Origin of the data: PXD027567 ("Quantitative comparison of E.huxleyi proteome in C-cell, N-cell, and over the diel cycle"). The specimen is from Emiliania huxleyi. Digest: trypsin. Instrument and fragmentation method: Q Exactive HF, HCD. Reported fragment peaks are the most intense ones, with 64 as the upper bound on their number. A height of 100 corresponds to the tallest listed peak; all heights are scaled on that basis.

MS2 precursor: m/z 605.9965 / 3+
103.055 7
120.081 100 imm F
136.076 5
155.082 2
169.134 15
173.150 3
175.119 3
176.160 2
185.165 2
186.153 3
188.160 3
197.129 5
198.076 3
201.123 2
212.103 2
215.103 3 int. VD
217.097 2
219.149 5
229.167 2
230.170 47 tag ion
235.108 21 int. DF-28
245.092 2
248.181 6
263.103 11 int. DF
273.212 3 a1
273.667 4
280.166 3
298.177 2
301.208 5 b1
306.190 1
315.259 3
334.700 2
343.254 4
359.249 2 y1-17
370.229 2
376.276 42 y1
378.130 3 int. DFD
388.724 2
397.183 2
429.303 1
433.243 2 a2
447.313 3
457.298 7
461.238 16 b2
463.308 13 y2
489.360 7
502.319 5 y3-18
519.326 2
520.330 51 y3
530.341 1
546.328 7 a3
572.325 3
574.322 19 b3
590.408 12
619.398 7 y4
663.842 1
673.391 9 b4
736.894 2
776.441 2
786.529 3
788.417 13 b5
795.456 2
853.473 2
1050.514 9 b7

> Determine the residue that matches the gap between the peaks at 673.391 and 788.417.
The interval measures 115.026 and matches aspartate (D), residue mass 115.027.

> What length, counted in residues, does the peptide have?
Residue count: 12.

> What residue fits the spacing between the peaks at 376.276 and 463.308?
Between the peaks lies a gap of 87.032, matching serine (S), for which the residue mass is 87.032.

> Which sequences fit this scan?
[+229.1629]-AC[+57.0215]IVDFDFVGSK[+229.1629]
Confidence in the match: 0.99
Competing matches: -

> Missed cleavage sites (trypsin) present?
There are none.

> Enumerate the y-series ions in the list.
y1, y2, y3 and y4.

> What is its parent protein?
60S acidic ribosomal protein P0 (EMIHUDRAFT_456254, R1D864), residues 24 to 35; number of other genes with the same peptide: 1.

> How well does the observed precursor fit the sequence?
By calculation the m/z is 605.9954, which means an error of +1.9 ppm.